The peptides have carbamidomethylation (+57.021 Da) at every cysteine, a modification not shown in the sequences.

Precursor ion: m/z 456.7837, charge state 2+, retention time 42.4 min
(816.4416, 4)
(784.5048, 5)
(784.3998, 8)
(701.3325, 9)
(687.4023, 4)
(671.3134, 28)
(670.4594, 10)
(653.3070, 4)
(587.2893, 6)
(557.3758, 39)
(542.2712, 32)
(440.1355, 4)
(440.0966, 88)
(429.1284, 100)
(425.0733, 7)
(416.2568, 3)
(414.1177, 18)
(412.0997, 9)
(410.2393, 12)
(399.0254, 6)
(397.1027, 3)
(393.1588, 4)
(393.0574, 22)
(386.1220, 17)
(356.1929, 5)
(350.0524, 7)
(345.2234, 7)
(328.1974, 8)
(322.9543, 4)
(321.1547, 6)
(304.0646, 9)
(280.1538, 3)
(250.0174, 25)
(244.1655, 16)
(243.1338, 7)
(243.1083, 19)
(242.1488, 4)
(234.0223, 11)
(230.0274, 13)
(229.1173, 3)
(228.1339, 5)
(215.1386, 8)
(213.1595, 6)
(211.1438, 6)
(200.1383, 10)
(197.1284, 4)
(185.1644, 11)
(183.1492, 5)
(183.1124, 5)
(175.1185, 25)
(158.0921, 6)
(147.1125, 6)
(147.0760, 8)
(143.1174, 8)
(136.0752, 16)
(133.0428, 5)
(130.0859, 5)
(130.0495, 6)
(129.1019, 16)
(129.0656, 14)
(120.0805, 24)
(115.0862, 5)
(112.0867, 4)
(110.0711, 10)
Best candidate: GANLVLVAR 0.98
Modified residues: none; Formula: C40H73N13O11; Calculated monoisotopic mass: 911.5553 Da; Error: -2.6 ppm; Explained intensity: 18%; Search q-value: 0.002
Interpreted peaks: y1 at 175.1185, y3 at 345.2234, y5 at 557.3758, y6 at 670.4594, y7 at 784.5048, b2 at 129.0656, b3 at 243.1083, b4 at 356.1929, y1-NH3 at 158.0921, y3-NH3 at 328.1974, imm. R-NH3 at 112.0867

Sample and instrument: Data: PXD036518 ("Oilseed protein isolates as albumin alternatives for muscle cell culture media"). Sample conditions: organism: Brassica napus; material: rapeseed protein isolate; extract: alkaline extraction, acid precipitation, soluble at pH 7.2, ultrafiltration 3 kDa. Digestion: trypsin. Instrument: Orbitrap Exploris 480, HCD.